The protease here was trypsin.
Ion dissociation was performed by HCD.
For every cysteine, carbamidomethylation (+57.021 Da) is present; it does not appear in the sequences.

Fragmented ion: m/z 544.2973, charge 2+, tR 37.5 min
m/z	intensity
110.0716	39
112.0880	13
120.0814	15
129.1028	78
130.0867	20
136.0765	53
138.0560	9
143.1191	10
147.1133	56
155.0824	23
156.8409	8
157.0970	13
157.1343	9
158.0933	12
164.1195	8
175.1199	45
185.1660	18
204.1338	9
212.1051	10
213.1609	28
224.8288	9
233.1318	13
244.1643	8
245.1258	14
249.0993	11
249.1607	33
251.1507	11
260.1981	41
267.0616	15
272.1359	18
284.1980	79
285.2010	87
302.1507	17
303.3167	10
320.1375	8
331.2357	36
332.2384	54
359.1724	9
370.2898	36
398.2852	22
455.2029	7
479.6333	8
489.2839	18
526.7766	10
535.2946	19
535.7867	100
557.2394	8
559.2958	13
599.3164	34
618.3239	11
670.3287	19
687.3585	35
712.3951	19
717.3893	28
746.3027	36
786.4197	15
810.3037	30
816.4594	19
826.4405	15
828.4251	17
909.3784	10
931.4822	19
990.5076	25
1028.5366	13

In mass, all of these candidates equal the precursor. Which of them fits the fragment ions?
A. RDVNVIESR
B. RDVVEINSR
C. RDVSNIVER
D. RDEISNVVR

Choice B, RDVVEINSR.

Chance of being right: 99%
Peak labels:
112.0880  imm(R-NH3)
158.0933  y_1-NH3
175.1199  y_1
245.1258  y_2-NH3
272.1359  b_2
359.1724  y_3-NH3
489.2839  y_4
535.2946  p-H2O^2
535.7867  p-NH3^2
599.3164  b_5
618.3239  y_5
712.3951  b_6
717.3893  y_6
816.4594  y_7
826.4405  b_7
931.4822  y_8